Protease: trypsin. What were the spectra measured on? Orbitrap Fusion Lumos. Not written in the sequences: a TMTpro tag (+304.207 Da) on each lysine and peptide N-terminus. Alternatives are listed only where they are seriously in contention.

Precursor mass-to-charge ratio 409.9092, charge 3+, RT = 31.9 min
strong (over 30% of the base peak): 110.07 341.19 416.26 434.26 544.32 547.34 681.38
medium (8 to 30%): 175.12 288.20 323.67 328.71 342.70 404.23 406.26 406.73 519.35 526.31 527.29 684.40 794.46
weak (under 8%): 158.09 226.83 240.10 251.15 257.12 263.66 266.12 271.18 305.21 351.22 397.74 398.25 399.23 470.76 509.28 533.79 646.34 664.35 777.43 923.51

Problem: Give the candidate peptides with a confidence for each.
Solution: ELHQQIR
P(correct): 99%

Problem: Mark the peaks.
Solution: 110.07 imm H, 158.09 y(1)-NH3, 175.12 y(1), 251.15 int. LH, 257.12 int. QQ, 266.12 int. HQ, 271.18 y(2)-NH3, 288.20 y(2), 305.21 whole tag, 341.19 y(5)^2+, 342.70 b(3)^2+, 397.74 y(6)^2+, 398.25 y(3)-H2O, 399.23 y(3)-NH3, 404.23 parent-NH3^3+, 406.26 a(1), 406.73 b(4)^2+, 416.26 y(3), 434.26 b(1), 470.76 b(5)^2+, 519.35 a(2), 526.31 y(4)-H2O, 544.32 y(4), 547.34 b(2), 664.35 y(5)-NH3, 681.38 y(5), 684.40 b(3), 777.43 y(6)-NH3, 794.46 y(6)

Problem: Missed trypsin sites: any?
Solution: Missed sites: 0.

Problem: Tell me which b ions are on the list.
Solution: b1, b2, b3, b4 and b5.

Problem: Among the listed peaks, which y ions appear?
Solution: y1, y2, y3, y4, y5 and y6.

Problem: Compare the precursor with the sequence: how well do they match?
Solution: The expected m/z is 409.9091, making the error +0.1 ppm.